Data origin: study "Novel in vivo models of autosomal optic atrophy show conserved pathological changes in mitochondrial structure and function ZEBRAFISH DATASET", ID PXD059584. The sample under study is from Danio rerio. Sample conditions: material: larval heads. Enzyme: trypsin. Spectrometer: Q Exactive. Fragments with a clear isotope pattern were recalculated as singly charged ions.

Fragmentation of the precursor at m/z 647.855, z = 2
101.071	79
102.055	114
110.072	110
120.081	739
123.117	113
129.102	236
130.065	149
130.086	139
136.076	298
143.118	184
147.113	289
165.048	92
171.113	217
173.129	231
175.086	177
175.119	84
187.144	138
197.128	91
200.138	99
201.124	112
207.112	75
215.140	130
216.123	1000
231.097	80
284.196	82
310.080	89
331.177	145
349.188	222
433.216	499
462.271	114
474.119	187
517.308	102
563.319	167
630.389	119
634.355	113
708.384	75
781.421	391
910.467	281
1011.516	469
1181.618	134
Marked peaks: 147.113 [y(1)+ +K], 349.188 [y(2)+ +W[Oxidation]], 462.271 [y(3)+ +L], 563.319 [y(4)+ +T], 634.355 [y(5)+ +A], 781.421 [y(6)+ +F], 910.467 [y(7)+ +E], 1011.516 [y(8)+ +T], 1181.618 [y(10)+ +GL], 171.113 [b(2)+ +LG], 284.196 [b(3)+ +L], 129.102 [y(1)-H2O+], 130.086 [y(1)-NH3+], 331.177 [y(2)-H2O+], 143.118 [a(2)+], 187.144 [int(LT-CO)], 197.128 [int(LT-H2O)], 215.140 [int(LT)], 231.097 [int(TE)], 102.055 [imm. E], 120.081 [imm. F]
Sequence: LGLTEFATLW[Oxidation]K
Estimated confidence: 0.90
Molecular formula: C62H95N13O17
Monoisotopic mass: 1293.6969 Da
Intensity explained: 55%
Bonds covered: 10 of 10
From protein: calpain-2 (capn2a, Q5BLH5)
Residues: 590-600
Organism: Danio rerio
Order not shown by the fragments: none